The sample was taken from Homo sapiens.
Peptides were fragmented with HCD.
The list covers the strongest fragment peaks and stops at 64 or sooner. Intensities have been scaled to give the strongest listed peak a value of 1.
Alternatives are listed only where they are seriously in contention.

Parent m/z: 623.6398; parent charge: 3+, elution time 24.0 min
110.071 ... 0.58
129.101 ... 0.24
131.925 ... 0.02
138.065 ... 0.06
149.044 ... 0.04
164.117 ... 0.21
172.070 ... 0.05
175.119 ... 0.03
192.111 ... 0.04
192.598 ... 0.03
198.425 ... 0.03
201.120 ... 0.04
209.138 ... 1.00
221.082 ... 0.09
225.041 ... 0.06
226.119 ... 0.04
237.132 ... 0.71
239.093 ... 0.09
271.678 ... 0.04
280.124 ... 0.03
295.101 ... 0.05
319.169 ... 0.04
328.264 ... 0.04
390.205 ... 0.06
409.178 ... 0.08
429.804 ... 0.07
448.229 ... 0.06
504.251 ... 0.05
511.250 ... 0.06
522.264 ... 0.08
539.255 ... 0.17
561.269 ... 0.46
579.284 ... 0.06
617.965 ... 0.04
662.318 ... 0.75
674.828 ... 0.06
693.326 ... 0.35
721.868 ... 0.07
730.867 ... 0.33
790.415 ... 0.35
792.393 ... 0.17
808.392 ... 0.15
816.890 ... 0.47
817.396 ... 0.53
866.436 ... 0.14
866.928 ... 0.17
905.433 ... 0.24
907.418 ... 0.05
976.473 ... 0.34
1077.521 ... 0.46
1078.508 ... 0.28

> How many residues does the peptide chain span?
Its length is 19 residues.

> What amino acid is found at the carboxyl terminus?
The residue is serine (S).

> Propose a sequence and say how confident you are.
1) HVGDLGNVTADKDGVADVS, confident

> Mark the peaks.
{"209.138": "a2+", "237.132": "b2+", "110.071": "immonium H", "817.396": "y17++ isotope", "816.890": "y17++", "1077.521": "y11+", "561.269": "b6-H2O+", "693.326": "b7+", "976.473": "y10+", "730.867": "y15++", "905.433": "y9+", "539.255": "y11++", "792.393": "b8+", "866.436": "y18++", "409.178": "b4+", "522.264": "b5+", "721.868": "y15-H2O++", "579.284": "b6+", "172.070": "int(GN)", "504.251": "b5-H2O+", "617.965": "precursor-NH3+++"}